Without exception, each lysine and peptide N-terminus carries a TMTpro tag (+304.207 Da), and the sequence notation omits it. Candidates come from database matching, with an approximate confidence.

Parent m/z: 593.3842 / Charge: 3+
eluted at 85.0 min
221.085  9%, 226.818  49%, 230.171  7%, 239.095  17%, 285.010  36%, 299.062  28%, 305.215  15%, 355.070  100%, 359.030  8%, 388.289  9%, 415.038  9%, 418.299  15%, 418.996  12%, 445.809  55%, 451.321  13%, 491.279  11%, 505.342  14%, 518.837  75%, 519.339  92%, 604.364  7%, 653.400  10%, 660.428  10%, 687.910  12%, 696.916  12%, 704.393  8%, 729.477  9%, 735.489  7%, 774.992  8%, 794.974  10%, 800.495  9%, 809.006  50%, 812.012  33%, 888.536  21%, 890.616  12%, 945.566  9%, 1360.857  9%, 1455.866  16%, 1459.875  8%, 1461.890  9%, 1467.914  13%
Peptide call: ILELDGLLKR
Estimated probability: 0.90
PTMs: only the fixed ones | Monoisotopic mass: 1777.1323 Da | Explained intensity: 17% | Backbone bonds with an ion: 4 of 9 | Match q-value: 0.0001 | Measured neutral mass: 1777.131 Da
Peaks accounted for: cleaved tag = 305.215; b1 = 418.299; y5++ = 445.809; b3 = 660.428; b5 = 888.536; y5 = 890.616; b6 = 945.566; y9 = 1360.857

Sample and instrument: Proteins were digested with trypsin. Acquired on Orbitrap Fusion Lumos.